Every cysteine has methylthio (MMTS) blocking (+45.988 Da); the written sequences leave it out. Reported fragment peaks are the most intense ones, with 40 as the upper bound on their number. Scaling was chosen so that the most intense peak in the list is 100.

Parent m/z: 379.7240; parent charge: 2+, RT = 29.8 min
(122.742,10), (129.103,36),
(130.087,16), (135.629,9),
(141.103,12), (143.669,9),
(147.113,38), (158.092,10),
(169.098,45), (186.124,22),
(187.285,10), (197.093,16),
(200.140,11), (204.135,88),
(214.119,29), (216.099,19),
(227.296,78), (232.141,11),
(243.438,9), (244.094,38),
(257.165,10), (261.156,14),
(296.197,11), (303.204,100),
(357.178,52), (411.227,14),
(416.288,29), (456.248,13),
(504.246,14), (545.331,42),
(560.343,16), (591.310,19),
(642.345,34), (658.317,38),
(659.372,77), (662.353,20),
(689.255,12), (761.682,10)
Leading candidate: VNELVGK (prob. 0.99)
Precursor mass error: +0.1 ppm
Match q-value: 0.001
Neutral mass: 757.433 Da
Stretches of unproven order: none
Explained peaks: 147.113 is y1 +K, 204.135 is y2 +G, 303.204 is y3 +V, 416.288 is y4 +L, 545.331 is y5 +E, 659.372 is y6 +N, 214.119 is b2 +VN, 456.248 is b4 +EL, 129.103 is y1-H2O, 130.087 is y1-NH3, 642.345 is y6-NH3, 197.093 is b2-NH3, 186.124 is a2, 216.099 is int NE-CO, 244.094 is int NE, 357.178 is int NEL

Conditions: Material from Arabidopsis thaliana was analysed. The study tests whether the nine ATG8 isoforms of Arabidopsis thaliana have specialised functions, using a nonuple atg8 mutant complemented with single isoforms. Proximity labelling proteomics (TurboID fused to ATG8A or ATG8H, with TurboID alone as control) in seedlings under nitrogen starvation or control medium identifies isoform-specific interactors. The protease used was trypsin. Recorded with HCD fragmentation (instrument: Orbitrap Exploris 480).